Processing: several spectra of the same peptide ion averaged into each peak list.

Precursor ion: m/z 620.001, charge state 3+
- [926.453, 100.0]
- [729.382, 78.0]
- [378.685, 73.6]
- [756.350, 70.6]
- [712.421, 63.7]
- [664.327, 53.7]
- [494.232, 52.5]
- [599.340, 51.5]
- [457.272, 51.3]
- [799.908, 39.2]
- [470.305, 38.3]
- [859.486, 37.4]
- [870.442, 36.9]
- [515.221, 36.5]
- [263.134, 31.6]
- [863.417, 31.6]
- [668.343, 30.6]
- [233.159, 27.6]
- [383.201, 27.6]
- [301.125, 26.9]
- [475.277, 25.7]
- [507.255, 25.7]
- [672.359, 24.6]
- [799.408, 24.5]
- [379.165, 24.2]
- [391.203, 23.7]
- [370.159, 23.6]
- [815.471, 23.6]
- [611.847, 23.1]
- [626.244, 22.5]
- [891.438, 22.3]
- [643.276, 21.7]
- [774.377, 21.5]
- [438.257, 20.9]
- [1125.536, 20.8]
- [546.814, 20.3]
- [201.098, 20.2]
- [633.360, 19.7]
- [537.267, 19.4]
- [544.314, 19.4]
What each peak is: 926.453: y(8) | 378.685: y(6)++ | 756.350: y(6) | 494.232: int LQHD | 457.272: b(4) | 799.908: y(14)++ M+1 | 515.221: y(4) | 263.134: y(2) | 233.159: a(2) | 672.359: int PVYLAQ | 799.408: y(14)++ | 370.159: y(6)-NH3++ | 626.244: y(5)-NH3 | 643.276: y(5) | 1125.536: y(10)
Best hit: FIPVYLAQGILQHDPF (very strong, 99%)
Chemical formula: C91H132N20O22
Bonds covered: 8 of 15
Order not shown by the fragments: F1-I2, P3-V4, Y5-L6, A7-Q8, G9-I10, H13-D14, P15-F16

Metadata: Taxon: Zea mays. Fragmentation was done with CID.